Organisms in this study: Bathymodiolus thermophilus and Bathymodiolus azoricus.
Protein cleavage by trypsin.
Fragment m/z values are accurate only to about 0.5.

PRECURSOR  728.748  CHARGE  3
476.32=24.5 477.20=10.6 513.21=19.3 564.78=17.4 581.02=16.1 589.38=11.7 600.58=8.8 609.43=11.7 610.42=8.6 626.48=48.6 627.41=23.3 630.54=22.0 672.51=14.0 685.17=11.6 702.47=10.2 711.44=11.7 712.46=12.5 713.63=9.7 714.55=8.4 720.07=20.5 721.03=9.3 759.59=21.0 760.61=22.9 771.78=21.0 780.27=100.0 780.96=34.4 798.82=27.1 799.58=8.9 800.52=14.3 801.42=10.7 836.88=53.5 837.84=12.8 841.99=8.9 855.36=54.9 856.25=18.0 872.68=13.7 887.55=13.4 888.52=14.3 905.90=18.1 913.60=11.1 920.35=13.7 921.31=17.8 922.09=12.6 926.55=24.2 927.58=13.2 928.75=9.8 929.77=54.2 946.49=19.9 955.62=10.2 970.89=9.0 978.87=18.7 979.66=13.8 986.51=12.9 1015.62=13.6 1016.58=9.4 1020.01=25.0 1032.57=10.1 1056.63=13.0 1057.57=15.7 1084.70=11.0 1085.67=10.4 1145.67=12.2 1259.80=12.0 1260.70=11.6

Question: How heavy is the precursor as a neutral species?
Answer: Neutral mass = 3 × (m/z − 1.00728) = 2183.222 Da.

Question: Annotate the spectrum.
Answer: y4 at 476.32 | y4 iso1 at 477.20 | b5 at 513.21 | y5 at 589.38 | y11++ at 600.58 | b6-NH3 at 609.43 | b6 at 626.48 | b6 iso1 at 627.41 | y6 at 702.47 | y7 at 759.59 | y14++ at 780.27 | b15++ at 798.82 | y15++ at 836.88 | b16++ at 855.36 | y8 at 887.55 | b17++ at 905.90 | y18++ at 978.87 | y9 at 1015.62 | y9 iso1 at 1016.58 | b10 at 1056.63

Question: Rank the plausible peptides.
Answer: DLVNAIPYVAIQQGLLTVEK
How sure: 99%

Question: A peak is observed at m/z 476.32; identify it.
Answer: The ion y4 gives the peak at m/z 476.32; it corresponds to the last 4 residues (TVEK), charge 1+.

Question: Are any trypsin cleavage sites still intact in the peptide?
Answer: None.

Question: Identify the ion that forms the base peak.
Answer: m/z 780.27 = y14++; the last 14 residues (PYVAIQQGLLTVEK), charge 2+.

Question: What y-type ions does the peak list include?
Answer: y4, y5, y6, y7, y8, y9, y11, y14, y15 and y18.